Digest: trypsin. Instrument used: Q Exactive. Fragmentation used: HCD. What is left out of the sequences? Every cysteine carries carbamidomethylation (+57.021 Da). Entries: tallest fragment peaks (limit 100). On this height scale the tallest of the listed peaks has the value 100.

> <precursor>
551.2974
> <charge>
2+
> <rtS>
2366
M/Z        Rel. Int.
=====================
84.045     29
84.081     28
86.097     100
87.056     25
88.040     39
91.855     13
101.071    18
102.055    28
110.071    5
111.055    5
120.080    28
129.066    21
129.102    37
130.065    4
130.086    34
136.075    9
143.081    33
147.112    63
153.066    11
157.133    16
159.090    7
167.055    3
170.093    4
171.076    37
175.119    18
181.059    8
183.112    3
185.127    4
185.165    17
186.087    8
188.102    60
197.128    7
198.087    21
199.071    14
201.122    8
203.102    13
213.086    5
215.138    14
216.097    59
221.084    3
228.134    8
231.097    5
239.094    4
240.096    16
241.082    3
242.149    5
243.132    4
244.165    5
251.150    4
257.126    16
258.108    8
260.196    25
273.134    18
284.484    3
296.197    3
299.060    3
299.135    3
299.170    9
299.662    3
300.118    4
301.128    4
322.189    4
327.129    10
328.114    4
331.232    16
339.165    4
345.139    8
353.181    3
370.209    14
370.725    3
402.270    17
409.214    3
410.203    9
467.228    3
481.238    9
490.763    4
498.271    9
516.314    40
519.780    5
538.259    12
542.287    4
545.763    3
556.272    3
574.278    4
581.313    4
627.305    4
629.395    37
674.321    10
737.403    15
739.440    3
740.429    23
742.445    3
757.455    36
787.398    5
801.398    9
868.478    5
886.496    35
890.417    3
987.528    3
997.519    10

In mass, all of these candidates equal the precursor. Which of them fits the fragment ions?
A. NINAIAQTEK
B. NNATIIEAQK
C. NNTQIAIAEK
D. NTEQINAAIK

The peptide is NTEQINAAIK (D). Matches among the b and y ions: 3 for A, 2 for B, 2 for C and 10 for D.

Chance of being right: 0.99
Labelled peaks: {"84.045": "immonium E-H2O", "84.081": "immonium K-NH3", "86.097": "immonium L/I", "87.056": "a1", "101.071": "immonium Q", "102.055": "immonium E", "129.102": "y1-H2O", "130.086": "y1-NH3", "143.081": "int AA", "147.112": "y1", "157.133": "int AI-CO", "185.127": "int AI", "186.087": "int NA", "188.102": "a2", "198.087": "b2-H2O", "199.071": "b2-NH3", "203.102": "int TE-CO", "213.086": "int TE-H2O", "216.097": "b2", "228.134": "int IN", "231.097": "int TE", "240.096": "int EQ-H2O", "242.149": "int QI", "257.126": "int NAA", "258.108": "int EQ", "260.196": "y2", "299.170": "int INA", "327.129": "b3-H2O", "328.114": "b3-NH3", "331.232": "y3", "345.139": "b3", "370.209": "int INAA", "402.270": "y4", "516.314": "y5", "542.287": "p-H2O++", "629.395": "y6", "740.429": "y7-NH3", "757.455": "y7", "868.478": "y8-H2O", "886.496": "y8"}